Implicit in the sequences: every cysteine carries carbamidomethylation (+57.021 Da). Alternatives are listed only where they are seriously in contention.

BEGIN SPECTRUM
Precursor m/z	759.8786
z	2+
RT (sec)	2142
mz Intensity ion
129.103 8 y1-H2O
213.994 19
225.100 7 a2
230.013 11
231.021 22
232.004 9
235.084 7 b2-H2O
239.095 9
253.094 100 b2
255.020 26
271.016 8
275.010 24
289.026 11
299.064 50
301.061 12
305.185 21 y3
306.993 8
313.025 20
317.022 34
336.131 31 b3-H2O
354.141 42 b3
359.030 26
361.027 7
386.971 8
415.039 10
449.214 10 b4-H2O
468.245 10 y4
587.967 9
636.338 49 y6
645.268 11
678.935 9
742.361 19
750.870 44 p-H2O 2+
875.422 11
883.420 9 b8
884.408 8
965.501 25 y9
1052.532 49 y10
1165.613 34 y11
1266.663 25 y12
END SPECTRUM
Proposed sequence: DHTLSSLEPAYSAK
Reliability: 99%
Molecular formula: C66H103N17O24 | Error: +4.3 ppm | Bond coverage: 7 of 13 | Source protein: BRO1 domain-containing protein BROX (BROX, Q5VW32) | Order taken from the database: D1-H2, S6-E8, P9-A10, S12-K14

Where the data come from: Organism(s): Homo sapiens. Peptide fragmentation: HCD.